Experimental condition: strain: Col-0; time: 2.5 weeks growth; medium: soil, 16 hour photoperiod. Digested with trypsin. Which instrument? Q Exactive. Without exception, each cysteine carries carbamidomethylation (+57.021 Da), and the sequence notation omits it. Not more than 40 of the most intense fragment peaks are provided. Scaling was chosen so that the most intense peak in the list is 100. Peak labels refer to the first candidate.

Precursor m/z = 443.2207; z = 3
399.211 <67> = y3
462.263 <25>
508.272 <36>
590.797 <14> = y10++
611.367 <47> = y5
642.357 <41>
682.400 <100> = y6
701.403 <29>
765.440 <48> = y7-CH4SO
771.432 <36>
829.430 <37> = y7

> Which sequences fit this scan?
FTSYM[Oxidation]ALVHSR
Confidence: 0.99

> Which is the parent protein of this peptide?
Glutamate synthase 1 [NADH], chloroplastic (GLT1, Q9LV03), residues 322 to 332 (shared; other genes: 2).

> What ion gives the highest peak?
The identity of the m/z 682.400 peak is y6: the last 6 residues (ALVHSR), charge 1+.

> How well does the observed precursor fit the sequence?
Taking 443.2203 as the calculated m/z, the error equals +0.9 ppm.